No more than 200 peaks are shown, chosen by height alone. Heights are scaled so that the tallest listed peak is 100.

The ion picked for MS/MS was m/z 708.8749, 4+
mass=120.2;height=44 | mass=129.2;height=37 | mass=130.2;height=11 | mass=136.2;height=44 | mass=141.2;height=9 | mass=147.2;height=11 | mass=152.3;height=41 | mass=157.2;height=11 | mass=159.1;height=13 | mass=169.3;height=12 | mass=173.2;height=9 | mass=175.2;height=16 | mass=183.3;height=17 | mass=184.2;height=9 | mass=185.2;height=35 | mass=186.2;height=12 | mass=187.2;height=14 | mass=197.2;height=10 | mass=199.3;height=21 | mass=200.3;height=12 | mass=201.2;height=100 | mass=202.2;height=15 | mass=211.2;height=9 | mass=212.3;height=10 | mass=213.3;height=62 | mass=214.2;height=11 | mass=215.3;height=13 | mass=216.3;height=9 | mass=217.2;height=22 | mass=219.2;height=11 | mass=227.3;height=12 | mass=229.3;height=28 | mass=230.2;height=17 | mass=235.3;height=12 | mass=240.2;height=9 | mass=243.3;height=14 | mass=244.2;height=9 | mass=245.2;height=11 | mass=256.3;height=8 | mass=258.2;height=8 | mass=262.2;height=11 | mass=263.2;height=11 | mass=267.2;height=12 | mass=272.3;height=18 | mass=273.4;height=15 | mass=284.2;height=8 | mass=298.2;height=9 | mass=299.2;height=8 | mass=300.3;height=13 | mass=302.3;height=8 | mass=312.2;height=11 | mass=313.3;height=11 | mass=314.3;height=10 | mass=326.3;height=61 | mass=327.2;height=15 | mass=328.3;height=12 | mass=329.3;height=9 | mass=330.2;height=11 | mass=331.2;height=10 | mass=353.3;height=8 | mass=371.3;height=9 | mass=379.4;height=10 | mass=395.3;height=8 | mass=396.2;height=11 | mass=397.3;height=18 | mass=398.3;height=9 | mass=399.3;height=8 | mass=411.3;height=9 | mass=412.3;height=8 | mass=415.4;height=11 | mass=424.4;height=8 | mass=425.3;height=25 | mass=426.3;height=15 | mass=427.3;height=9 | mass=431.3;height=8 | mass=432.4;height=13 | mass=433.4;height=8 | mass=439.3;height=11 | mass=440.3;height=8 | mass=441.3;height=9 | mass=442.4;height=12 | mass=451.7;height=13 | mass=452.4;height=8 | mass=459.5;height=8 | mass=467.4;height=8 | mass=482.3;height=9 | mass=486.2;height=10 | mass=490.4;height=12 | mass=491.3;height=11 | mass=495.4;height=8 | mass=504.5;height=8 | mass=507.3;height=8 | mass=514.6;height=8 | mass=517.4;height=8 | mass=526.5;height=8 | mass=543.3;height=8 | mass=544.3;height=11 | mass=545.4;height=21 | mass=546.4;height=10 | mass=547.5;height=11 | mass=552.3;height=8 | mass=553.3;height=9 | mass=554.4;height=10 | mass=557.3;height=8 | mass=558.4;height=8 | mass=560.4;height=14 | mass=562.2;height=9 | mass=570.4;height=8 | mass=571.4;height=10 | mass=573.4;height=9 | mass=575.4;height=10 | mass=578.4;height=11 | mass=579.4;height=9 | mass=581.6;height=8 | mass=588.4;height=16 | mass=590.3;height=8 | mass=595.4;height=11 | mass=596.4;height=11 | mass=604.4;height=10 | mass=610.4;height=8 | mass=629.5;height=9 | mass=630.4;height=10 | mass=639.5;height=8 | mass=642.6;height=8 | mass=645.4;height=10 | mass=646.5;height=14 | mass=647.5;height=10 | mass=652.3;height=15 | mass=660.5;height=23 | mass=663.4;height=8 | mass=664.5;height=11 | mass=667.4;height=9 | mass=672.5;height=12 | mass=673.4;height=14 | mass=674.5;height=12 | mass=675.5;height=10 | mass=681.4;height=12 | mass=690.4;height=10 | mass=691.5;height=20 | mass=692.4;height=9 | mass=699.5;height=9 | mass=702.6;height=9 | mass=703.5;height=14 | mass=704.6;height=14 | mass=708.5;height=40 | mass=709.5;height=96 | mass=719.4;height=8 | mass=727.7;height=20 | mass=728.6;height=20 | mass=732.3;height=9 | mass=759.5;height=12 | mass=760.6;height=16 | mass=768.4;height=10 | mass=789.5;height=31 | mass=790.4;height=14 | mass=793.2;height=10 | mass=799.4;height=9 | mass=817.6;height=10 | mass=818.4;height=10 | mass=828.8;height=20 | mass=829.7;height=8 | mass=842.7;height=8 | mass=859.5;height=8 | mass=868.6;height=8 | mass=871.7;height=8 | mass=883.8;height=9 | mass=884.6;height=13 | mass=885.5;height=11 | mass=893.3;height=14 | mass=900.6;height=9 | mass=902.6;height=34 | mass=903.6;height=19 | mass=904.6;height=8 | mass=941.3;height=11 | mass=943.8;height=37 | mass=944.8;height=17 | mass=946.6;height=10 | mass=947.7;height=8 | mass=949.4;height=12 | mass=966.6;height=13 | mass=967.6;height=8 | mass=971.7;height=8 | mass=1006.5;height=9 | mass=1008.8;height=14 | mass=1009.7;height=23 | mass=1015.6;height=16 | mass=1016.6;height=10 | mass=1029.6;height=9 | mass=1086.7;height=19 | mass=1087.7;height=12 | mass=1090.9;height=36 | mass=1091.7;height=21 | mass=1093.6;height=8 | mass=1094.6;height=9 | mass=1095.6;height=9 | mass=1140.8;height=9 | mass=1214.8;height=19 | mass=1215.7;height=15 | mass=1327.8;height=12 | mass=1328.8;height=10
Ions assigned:
175.2  y1+ +R
432.4  y3+ +KE
545.4  y4+ +I
660.5  y5+ +D
789.5  y6+ +E
902.6  y7+ +I
1015.6  y8+ +I
1086.7  y9+ +A
1214.8  y10+ +Q
1327.8  y11+ +I
793.2  y13++ +EK
943.8  y16++ +TEA
1090.9  y18++ +YM
229.3  b2+ +DL
326.3  b3+ +P
441.3  b4+ +D
554.4  b5+ +L
157.2  y1-H2O+
201.2  a2+
298.2  a3+
136.2  imm Y
546.4  y4+ iso1
790.4  y6+ iso1
903.6  y7+ iso1
1016.6  y8+ iso1
1087.7  y9+ iso1
1215.7  y10+ iso1
1328.8  y11+ iso1
Rank 1: DLPDLVYMTEAEKIQAIIEDIKER - 99%
Modified residues: none
Formula: C125H206N30O42S
Calculated mass: 2831.4627 Da
Precursor error: +2.8 ppm
Bond coverage: 17 of 23
Protein: Protein translocase subunit SecA (secA, Q8X996)
Location: 422-445
Taxon: Escherichia coli
Measured neutral mass: 2831.470 Da
Stretches of unproven order: D1-L2, Y7-M8, T9-A11, E12-K13, K22-E23

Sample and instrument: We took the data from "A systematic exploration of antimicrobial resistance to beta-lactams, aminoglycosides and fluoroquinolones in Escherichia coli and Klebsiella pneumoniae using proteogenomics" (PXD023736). The sample was obtained from Escherichia coli. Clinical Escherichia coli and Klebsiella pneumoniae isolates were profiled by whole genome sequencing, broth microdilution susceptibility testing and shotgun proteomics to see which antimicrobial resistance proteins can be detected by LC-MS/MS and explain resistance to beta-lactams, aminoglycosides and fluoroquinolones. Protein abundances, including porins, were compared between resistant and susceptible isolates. Sample conditions: material: cell pellet; medium: Mueller-Hinton II broth; time: overnight culture. The protease used was trypsin. MS2 spectra: HCD, acquired on Orbitrap Fusion Lumos. Low-resolution MS/MS; allow 0.5 m/z on fragment masses.